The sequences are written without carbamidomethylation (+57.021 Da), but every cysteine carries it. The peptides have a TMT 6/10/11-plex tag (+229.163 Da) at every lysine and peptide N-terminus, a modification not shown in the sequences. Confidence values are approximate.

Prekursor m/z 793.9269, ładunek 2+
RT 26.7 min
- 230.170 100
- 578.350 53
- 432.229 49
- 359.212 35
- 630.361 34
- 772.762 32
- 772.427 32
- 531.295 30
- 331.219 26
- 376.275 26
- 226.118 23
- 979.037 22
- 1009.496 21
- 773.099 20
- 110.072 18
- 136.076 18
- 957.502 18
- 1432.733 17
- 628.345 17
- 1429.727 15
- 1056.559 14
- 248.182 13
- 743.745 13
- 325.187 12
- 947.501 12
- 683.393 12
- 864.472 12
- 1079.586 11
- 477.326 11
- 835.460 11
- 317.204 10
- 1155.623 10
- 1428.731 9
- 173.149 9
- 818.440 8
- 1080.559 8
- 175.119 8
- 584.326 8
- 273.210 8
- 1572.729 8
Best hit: SDVVYTDW(+15.99)K
Estimated confidence: strong
Modifications: oxidation on W8; Calculated mass: 1585.8394 Da; Bond coverage: 6 of 8; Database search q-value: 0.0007
Peaks accounted for: 136.08: immonium Y, 230.17: intact tag, 317.20: b1, 376.28: y1, 432.23: b2, 531.30: b3, 578.35: y2, 630.36: b4, 957.50: y5, 1009.50: b7, 1056.56: y6, 1155.62: y7

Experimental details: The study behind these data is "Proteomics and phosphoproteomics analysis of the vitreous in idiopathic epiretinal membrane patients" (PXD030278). Organism of origin: Homo sapiens. Conditions of this sample: material: vitreous humor. Protein digestion was performed with trypsin. Note that the data were acquired on Orbitrap Exploris 480 with HCD fragmentation.